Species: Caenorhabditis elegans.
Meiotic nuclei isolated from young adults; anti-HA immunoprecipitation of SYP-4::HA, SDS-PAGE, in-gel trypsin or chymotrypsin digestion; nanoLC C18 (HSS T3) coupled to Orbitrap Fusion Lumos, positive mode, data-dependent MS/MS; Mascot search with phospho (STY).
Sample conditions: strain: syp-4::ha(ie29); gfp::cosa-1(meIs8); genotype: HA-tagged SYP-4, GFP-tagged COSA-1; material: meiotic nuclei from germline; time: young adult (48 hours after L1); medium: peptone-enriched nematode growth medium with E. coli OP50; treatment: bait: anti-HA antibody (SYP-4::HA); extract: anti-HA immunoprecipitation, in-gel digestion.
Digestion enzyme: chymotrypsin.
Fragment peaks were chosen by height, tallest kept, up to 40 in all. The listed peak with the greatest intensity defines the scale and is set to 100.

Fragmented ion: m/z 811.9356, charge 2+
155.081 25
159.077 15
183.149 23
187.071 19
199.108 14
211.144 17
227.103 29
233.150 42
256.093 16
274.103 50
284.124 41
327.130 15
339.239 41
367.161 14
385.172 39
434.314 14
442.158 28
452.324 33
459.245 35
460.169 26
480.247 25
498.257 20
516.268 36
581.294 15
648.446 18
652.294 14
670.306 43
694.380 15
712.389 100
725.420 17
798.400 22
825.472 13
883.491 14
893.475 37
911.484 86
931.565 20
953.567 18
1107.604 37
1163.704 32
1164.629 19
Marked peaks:
* 155.081 = int GP
* 159.077 = a2
* 183.149 = int PI-CO
* 187.071 = b2
* 199.108 = int PE-CO
* 211.144 = int PI
* 227.103 = int PE
* 233.150 = y2
* 256.093 = int DTG-H2O
* 274.103 = int DTG
* 284.124 = int GPE
* 327.130 = b4-H2O
* 339.239 = int PIK
* 385.172 = int GPET
* 442.158 = b5-H2O
* 452.324 = int PIKI
* 459.245 = y4
* 460.169 = b5
* 480.247 = int PVGPE
* 498.257 = y5-H2O
* 516.268 = y5
* 581.294 = int PVGPET
* 648.446 = int PIKIPV
* 652.294 = b7-H2O
* 670.306 = b7
* 694.380 = y7-H2O
* 712.389 = y7
* 798.400 = b8
* 825.472 = y8
* 883.491 = a9
* 893.475 = b9-H2O
* 911.484 = b9
* 953.567 = y9
* 1107.604 = b11
* 1163.704 = y11
* 1164.629 = b12
Suggested sequence: ADTGDPIKIPVGPETL [firm, 99%]
Modifications: none | Elemental formula: C72H119N17O25 | Monoisotopic mass: 1621.8563 Da | Precursor error: +0.2 ppm | Matched intensity: 94% | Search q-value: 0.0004 | From protein: ATP synthase subunit beta, mitochondrial (atp-2, P46561) | Protein positions: 135-150 | Organism: Caenorhabditis elegans | Precursor neutral mass: 1621.857 Da | Termini: one end was not made by the enzyme